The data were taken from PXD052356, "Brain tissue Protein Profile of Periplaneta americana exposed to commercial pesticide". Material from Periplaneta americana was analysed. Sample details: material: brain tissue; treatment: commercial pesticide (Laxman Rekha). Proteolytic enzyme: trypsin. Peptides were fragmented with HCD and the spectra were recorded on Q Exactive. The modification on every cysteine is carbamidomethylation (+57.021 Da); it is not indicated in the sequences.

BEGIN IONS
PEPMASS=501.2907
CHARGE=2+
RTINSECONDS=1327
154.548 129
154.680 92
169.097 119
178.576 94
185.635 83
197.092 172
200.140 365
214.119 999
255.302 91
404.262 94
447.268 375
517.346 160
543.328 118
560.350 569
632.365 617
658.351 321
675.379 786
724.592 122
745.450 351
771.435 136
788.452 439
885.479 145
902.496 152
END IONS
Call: VNIDIK(carb)TR, probability 85%; or something unlisted, probability 15%
Modifications: carbamylation on K6; Calculated monoisotopic mass: 1000.5665 Da; Precursor error: +0.3 ppm; Backbone bonds with an ion: 5 of 7; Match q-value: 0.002; Source protein: Paramyosin (A0A2P0XJ16); Protein's organism: Periplaneta americana; Neutral mass: 1000.567 Da; Residues the ladder does not order: K6-R8
Peaks accounted for: 447.268 (y3), 560.350 (y4), 675.379 (y5), 788.452 (y6), 902.496 (y7), 214.119 (b2), 543.328 (y4-NH3), 658.351 (y5-NH3), 771.435 (y6-NH3), 885.479 (y7-NH3), 197.092 (b2-NH3)